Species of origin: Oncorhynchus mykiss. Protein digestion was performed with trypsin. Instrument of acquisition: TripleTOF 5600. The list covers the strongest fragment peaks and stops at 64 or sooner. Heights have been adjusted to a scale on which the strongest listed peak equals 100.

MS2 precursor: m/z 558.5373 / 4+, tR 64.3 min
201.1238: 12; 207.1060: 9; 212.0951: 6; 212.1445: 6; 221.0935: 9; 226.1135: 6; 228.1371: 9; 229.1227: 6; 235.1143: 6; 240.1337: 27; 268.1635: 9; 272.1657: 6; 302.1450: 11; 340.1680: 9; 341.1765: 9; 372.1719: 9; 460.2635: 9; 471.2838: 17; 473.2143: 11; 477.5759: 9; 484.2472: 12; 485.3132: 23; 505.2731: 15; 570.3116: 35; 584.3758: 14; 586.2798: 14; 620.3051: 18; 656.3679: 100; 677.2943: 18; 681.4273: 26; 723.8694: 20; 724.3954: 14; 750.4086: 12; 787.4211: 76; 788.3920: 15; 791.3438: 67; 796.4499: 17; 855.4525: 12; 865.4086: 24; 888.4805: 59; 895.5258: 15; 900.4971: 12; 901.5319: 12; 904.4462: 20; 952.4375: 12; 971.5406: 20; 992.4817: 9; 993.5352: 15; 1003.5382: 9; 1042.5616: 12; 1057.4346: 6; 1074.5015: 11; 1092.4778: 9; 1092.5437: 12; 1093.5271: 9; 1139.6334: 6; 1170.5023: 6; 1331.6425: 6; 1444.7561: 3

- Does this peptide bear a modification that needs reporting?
  None.

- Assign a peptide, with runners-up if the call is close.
  HFSTFGNLSTPAAIMGNPAVAK, probability 99%

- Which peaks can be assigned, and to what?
  656.37 = y7 | 787.42 = y8 | 791.34 = b7 | 570.31 = y12 2+ | 240.13 = int. PAA | 865.41 = b17-NH3 2+ | 485.31 = y5 | 971.54 = y10 | 904.45 = b8 | 677.29 = b6 | 788.39 = b15 2+ | 586.28 = b11-H2O 2+ | 201.12 = y2-NH3 | 1042.56 = y11 | 900.50 = y9 | 1074.50 = b10-H2O | 473.21 = b4 | 228.14 = int. NL | 372.17 = b3 | 1331.64 = b13 | 1139.63 = y12

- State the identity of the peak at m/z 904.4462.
  m/z 904.4462 is b8: the first 8 residues (HFSTFGNL), charge 1+.

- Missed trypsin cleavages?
  There are none.